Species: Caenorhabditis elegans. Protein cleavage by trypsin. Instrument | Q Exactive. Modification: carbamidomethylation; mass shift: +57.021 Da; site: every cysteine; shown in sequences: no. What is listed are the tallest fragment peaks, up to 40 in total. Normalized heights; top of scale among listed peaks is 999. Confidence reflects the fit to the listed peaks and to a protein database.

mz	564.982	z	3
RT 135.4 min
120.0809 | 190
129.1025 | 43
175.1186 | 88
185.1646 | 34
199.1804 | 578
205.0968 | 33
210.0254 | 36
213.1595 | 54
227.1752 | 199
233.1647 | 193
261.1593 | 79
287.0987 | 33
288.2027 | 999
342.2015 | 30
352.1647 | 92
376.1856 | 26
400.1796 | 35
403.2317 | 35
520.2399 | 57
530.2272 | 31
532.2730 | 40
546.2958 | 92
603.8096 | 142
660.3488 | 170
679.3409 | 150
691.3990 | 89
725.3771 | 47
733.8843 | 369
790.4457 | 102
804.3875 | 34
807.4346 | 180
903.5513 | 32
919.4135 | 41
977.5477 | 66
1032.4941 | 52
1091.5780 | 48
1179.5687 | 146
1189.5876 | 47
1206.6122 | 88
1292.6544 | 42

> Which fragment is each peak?
175.1186: y1
288.2027: y2
403.2317: y3
532.2730: y4
679.3409: y5
807.4346: y6
977.5477: y8
1091.5780: y9
546.2958: y9++
1206.6122: y10
603.8096: y10++
660.3488: y11++
733.8843: y12++
227.1752: b2
1189.5876: y10-NH3
725.3771: y12-NH3++
199.1804: a2
233.1647: internal LF-CO
261.1593: internal LF
287.0987: internal DNG
376.1856: internal FLD
400.1796: internal LDNG
520.2399: internal KFED
120.0809: F immonium

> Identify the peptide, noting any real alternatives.
- LLFLDNGIKFEDIR (confidence 99%)